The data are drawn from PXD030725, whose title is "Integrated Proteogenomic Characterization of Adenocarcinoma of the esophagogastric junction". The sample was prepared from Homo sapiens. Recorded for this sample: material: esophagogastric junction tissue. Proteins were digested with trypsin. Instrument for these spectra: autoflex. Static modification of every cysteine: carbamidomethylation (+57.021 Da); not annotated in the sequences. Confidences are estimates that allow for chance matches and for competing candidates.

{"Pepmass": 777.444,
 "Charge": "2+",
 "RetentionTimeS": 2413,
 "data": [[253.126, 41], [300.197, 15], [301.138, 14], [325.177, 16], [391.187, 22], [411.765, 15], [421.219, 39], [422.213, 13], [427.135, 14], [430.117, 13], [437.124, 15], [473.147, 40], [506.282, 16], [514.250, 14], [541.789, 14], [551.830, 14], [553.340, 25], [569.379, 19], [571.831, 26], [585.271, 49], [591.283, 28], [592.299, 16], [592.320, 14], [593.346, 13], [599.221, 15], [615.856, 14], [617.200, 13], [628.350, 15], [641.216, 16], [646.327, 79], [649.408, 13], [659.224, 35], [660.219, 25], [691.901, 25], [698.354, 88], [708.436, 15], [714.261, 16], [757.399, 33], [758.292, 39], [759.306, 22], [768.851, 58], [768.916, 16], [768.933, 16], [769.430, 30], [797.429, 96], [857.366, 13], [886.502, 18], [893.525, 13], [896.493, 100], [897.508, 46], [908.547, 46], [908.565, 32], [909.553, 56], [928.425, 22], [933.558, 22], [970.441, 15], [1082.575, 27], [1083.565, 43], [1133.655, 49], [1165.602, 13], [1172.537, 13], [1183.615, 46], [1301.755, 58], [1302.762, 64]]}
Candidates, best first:
  SIVIRPLEPQPAPH - fair, 70%
Matched peaks: 646.327 -> y6, 1302.762 -> b12 M+1, 1301.755 -> b12, 1133.655 -> b10, 253.126 -> y2, 421.219 -> y4, 908.565 -> b8, 769.430 -> p-NH3²⁺ M+1, 569.379 -> b5, 768.933 -> p-NH3²⁺, 300.197 -> b3, 615.856 -> b11²⁺, 649.408 -> b6-NH3